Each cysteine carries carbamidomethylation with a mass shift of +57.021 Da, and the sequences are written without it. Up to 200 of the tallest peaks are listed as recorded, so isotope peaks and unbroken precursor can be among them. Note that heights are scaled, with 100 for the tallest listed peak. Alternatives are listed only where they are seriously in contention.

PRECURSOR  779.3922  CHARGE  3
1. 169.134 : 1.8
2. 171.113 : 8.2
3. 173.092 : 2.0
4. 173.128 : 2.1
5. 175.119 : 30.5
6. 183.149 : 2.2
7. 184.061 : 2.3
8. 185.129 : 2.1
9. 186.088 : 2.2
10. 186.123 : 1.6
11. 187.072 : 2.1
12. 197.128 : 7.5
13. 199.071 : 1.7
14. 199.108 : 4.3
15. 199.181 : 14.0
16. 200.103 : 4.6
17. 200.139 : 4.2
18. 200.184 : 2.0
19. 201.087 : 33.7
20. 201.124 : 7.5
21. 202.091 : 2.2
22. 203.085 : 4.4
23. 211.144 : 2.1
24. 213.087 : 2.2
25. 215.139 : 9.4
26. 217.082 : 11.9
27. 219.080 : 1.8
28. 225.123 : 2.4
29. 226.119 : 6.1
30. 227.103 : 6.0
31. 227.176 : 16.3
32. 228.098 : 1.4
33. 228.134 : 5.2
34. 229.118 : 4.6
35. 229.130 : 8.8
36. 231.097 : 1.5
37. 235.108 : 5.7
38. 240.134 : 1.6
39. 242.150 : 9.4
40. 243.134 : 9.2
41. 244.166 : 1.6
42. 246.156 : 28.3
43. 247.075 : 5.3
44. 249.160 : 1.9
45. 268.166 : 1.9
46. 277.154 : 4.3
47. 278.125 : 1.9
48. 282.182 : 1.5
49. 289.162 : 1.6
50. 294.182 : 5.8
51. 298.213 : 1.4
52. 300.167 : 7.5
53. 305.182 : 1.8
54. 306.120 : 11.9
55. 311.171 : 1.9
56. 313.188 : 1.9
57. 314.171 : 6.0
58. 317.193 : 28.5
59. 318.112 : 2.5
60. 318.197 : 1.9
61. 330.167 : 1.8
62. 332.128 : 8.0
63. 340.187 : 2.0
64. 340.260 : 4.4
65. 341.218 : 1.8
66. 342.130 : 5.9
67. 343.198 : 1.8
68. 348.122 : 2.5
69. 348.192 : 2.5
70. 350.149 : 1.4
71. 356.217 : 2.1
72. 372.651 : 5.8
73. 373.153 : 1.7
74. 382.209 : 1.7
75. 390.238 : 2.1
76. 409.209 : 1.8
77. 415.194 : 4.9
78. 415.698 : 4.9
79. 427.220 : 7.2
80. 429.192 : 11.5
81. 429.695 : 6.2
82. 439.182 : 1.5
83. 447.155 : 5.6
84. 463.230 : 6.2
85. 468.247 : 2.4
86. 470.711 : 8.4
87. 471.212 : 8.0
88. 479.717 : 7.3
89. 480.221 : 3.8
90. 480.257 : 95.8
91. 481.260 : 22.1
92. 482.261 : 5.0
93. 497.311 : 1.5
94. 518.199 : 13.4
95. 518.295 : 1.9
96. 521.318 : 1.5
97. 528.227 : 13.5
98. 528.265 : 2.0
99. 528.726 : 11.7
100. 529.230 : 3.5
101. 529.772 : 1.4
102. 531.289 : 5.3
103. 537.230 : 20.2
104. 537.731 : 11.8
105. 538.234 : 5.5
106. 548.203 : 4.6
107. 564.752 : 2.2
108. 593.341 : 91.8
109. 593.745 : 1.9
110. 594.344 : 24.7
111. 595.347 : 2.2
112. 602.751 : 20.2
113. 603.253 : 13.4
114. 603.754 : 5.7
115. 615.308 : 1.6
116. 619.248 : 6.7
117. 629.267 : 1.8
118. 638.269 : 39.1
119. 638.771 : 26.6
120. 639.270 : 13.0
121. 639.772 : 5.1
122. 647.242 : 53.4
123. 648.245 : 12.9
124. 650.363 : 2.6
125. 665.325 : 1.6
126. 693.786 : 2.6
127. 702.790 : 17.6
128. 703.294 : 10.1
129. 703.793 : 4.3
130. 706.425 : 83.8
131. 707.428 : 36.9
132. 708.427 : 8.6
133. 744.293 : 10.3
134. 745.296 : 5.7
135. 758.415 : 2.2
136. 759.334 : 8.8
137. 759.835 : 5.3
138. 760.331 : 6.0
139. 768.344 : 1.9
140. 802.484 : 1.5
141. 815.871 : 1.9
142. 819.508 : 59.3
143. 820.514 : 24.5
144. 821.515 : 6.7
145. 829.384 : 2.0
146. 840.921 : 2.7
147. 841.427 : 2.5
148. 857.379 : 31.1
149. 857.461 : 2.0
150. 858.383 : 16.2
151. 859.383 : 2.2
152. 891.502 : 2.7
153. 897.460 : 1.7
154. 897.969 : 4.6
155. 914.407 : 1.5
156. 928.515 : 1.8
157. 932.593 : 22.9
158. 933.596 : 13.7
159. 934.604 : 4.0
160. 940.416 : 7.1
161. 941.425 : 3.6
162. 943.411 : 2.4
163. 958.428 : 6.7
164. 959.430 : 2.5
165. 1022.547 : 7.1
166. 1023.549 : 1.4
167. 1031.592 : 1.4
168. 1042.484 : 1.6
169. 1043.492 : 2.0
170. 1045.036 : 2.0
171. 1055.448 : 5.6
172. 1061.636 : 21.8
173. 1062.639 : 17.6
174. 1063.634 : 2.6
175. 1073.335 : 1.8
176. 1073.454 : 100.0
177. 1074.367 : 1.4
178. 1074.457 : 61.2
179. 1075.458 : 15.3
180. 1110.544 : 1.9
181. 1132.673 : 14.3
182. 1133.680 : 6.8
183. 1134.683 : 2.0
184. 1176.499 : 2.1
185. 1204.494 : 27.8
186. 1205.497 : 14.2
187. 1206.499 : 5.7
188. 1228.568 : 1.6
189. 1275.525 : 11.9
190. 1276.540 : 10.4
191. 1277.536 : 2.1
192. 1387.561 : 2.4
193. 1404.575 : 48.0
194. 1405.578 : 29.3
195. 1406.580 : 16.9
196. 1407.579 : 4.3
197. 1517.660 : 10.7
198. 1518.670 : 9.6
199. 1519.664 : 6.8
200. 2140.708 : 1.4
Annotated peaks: int AE-CO (173.092); y1 (175.119); int PL-CO (183.149); int LT-H2O (197.128); int TD-H2O (199.071); int EP-CO (199.108); int LL-CO (199.181); int LL-CO isotope (200.184); int AE (201.087); int AE isotope (202.091); int MA (203.085); int PL (211.144); int PD (213.087); int LT (215.139); int TD (217.082); int DM-CO (219.080); int EL-H2O (225.123); int EP (227.103); int LL (227.176); y2-NH3 (229.130); int YA (235.108); int EL (243.134); y2 (246.156); int DM (247.075); int LY-CO (249.160); int LY (277.154); a3 (278.125); y3-NH3 (300.167); b3 (306.120); int AEL (314.171); y3 (317.193); int DMA (318.112); y3 isotope (318.197); int LTD (330.167); int MAE (332.128); int EPL (340.187); int LLL (340.260); int PDE (342.130); int TDM (348.122); int LYA (348.192); int ELL (356.217); b7(2+) (372.651); b7(2+) isotope (373.153); int LLY (390.238); int PLTD (427.220); b8(2+) (429.192); b8(2+) isotope (429.695); int PDEP (439.182); int DMAE (447.155); y4-NH3 (463.230); b9-H2O(2+) (470.711); b9-H2O(2+) isotope (471.212); b9(2+) (479.717); b9(2+) isotope (480.221); y4 (480.257); y4 isotope (481.260); y4 2nd isotope (482.261); b5 (518.199); b10-H2O(2+) (528.227); b10-H2O(2+) isotope (528.726); b10-H2O(2+) 2nd isotope (529.230); b10(2+) (537.230); b10(2+) isotope (537.731); b10(2+) 2nd isotope (538.234); y5 (593.341); b11-H2O(2+) (593.745); y5 isotope (594.344); y5 2nd isotope (595.347); b11(2+) (602.751); b11(2+) isotope (603.253); b11(2+) 2nd isotope (603.754); a6 (619.248); b12-H2O(2+) (629.267); b12(2+) (638.269); b12(2+) isotope (638.771); b12(2+) 2nd isotope (639.270); b12(2+) 3rd isotope (639.772); b6 (647.242); b6 isotope (648.245); b13-H2O(2+) (693.786); b13(2+) (702.790); b13(2+) isotope (703.294); b13(2+) 2nd isotope (703.793); y6 (706.425); y6 isotope (707.428); y6 2nd isotope (708.427); b7 (744.293); b7 isotope (745.296); b14(2+) (759.334); b14(2+) isotope (759.835); b14(2+) 2nd isotope (760.331); y7-NH3 (802.484); b15(2+) (815.871); y7 (819.508); y7 isotope (820.514); y7 2nd isotope (821.515); a8 (829.384); b8 (857.379); b8 isotope (858.383); b8 2nd isotope (859.383); y8 (932.593); y8 isotope (933.596); y8 2nd isotope (934.604); b9-H2O (940.416); b9-H2O isotope (941.425); b9 (958.428); b9 isotope (959.430); b10-H2O (1055.448); y9 (1061.636); y9 isotope (1062.639); y9 2nd isotope (1063.634); b10 (1073.454); b10 isotope (1074.457); b10 2nd isotope (1075.458); y10 (1132.673); y10 isotope (1133.680); y10 2nd isotope (1134.683); a11 (1176.499); b11 (1204.494); b11 isotope (1205.497); b11 2nd isotope (1206.499); b12 (1275.525); b12 isotope (1276.540); b12 2nd isotope (1277.536); b13 (1404.575); b13 isotope (1405.578); b13 2nd isotope (1406.580); b13 3rd isotope (1407.579); b14 (1517.660); b14 isotope (1518.670); b14 2nd isotope (1519.664)
Interpretation: [-17.0265]-QGHPDEPLTDMAELLLLYAAR (almost certain)
Mods: cyclisation to pyroglutamate on the N-terminus
Chemical formula: C104H162N26O33S
Intensity explained: 90%
Backbone bonds with an ion: 17 of 20
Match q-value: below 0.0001
Taxon: Aliivibrio salmonicida
Precursor neutral mass: 2335.155 Da

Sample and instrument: The origin of the sample is Aliivibrio salmonicida LFI1238. Conditions of this sample: strain: LFI1238; medium: minimal medium with 1% beta-chitin as sole carbon source; time: mid-exponential phase. Proteolysis: trypsin. Measured on Q Exactive (HCD).